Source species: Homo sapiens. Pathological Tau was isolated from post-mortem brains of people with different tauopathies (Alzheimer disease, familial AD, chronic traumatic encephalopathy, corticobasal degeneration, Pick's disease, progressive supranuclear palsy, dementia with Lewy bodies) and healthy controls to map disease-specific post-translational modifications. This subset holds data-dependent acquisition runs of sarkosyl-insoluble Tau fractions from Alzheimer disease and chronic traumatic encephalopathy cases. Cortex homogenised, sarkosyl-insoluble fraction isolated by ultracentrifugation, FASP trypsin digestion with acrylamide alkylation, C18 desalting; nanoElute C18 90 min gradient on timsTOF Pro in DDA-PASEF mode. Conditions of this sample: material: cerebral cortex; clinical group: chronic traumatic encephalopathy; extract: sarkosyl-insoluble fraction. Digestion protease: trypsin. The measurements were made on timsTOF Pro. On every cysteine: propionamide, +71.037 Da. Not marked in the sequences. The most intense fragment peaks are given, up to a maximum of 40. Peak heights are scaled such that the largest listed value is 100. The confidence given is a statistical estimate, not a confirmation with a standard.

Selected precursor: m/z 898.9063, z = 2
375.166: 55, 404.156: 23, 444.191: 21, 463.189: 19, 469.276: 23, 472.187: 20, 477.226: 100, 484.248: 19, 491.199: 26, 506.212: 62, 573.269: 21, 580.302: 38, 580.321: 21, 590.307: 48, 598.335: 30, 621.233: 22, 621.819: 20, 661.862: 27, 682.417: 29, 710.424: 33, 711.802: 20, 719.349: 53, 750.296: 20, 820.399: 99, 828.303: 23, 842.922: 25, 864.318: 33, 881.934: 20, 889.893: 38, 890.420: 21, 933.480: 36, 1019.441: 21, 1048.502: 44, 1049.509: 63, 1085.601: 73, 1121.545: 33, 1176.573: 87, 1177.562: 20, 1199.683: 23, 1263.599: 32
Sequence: MTN[-17.0265]GFSGADLTEICQR
Probability correct: 0.65
Not ruled out: none in contention
What each peak is:
mz,ion
477.226,y3
590.307,y4
621.233,b6
719.349,y5
820.399,y6
864.318,b9
889.893,parent-18^2
933.480,y7
1048.502,y8
1176.573,y10
1263.599,y11